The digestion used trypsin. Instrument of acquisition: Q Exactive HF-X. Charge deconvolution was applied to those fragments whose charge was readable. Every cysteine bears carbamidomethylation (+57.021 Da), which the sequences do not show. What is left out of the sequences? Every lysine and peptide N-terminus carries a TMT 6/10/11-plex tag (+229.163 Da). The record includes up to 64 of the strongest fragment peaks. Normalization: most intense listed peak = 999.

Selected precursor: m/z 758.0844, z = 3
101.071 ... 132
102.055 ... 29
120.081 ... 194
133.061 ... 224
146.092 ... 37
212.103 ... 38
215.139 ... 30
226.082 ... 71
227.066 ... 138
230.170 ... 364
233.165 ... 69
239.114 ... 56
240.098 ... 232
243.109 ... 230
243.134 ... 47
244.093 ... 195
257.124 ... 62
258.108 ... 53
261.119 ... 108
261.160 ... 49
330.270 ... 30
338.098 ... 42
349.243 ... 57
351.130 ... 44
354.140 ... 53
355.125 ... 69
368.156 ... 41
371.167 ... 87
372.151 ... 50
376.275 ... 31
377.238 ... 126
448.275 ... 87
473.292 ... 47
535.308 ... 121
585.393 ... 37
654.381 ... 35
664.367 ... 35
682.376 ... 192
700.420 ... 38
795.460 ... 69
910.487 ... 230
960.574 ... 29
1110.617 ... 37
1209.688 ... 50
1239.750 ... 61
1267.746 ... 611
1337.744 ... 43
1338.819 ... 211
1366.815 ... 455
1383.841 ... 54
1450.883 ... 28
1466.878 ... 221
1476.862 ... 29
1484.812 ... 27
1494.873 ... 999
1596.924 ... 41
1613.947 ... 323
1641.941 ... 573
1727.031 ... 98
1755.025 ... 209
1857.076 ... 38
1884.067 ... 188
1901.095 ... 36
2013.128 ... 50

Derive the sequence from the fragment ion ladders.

With m/z 758.0844 and charge 3+, the precursor has a neutral mass of 2271.231 Da.

Reading from the N-terminal end, the b series starts at a proton (1.007):
b1 377.238: +376.231 = F with the terminal +229.16
b2 448.275: +71.037 = A
b3 535.308: +87.033 = S
b4 682.376: +147.068 = F
b5 795.460: +113.084 = L/I
b6 910.487: +115.027 = D
b7 1267.746: +357.259 = K(+229.16)
b8 1366.815: +99.069 = V
b9 1494.873: +128.058 = Q
b10 1641.941: +147.068 = F
b11 1755.025: +113.084 = L/I
b12 1884.067: +129.042 = E
MH+ minus water minus the last b ion: 370.16 = an unassigned stretch

Result: FASFLDKVQFLE<370.16>, incomplete where a mass is shown. Each L may be isoleucine.

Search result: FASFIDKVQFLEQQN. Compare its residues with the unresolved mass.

370.16 = QQN (calculated 370.160)
Peptide mass: 2271.231 Da (calculated).

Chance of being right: 99%
Peak identities: {"1494.873": "b9", "1267.746": "b7", "1641.941": "b10", "1366.815": "b8", "230.170": "tag ion", "1613.947": "a10", "240.098": "internal EQ-H2O", "243.109": "y2-H2O", "910.487": "b6", "133.061": "y1", "1466.878": "a9", "1338.819": "a8", "1755.025": "b11", "244.093": "y2-NH3", "120.081": "imm(F)", "682.376": "b4", "1884.067": "b12", "101.071": "imm(Q)", "377.238": "b1", "535.308": "b3", "261.119": "y2", "1727.031": "a11", "448.275": "b2", "371.167": "y3-H2O", "795.460": "b5", "233.165": "internal FI-CO", "257.124": "internal QQ", "1239.750": "a7", "349.243": "a1", "258.108": "internal EQ", "372.151": "y3-NH3", "261.160": "internal FI", "243.134": "internal LE", "473.292": "internal DK", "700.420": "internal DKVQ", "585.393": "internal KVQ", "664.367": "b4-H2O", "654.381": "a4", "215.139": "internal LE-CO", "102.055": "imm(E)", "1476.862": "b9-H2O"}